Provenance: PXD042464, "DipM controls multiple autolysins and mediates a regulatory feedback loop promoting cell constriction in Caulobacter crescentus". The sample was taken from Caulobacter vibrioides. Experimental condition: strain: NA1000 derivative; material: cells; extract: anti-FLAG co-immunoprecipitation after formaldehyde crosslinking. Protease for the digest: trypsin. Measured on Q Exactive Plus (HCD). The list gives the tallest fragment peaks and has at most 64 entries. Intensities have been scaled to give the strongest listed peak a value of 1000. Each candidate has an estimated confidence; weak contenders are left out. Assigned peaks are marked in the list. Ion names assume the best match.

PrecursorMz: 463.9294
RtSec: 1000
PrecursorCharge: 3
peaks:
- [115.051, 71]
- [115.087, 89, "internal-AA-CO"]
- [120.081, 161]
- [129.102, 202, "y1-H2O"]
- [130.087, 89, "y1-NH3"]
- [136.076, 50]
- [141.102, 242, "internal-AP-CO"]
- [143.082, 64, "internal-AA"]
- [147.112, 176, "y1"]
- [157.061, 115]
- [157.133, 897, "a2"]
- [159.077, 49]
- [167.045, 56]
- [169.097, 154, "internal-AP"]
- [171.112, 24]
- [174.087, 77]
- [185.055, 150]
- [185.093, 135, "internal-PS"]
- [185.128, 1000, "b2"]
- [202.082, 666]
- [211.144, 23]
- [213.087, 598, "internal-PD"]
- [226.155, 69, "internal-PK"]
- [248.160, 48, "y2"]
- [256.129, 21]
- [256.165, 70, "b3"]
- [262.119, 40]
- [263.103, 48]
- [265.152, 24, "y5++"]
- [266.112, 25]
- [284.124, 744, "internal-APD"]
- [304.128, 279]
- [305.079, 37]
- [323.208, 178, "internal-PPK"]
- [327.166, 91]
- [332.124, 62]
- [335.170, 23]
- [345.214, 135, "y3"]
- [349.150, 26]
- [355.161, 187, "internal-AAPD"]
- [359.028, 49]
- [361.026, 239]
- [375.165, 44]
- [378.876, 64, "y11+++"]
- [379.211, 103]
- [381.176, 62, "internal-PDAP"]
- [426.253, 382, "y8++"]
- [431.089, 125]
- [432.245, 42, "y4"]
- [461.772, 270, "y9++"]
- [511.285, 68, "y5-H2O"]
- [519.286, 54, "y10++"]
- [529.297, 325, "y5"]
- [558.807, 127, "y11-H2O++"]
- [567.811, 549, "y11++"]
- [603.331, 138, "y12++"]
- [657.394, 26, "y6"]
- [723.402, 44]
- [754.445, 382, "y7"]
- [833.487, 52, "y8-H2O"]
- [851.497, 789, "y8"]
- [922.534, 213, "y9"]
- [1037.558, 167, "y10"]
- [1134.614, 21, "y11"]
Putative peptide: LAAPDAPPKPSPTK (0.99)
Calculated monoisotopic mass: 1388.7664 Da
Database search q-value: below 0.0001
Organism: Caulobacter vibrioides
Measured neutral mass: 1388.766 Da
Residues the ladder does not order: L1-A2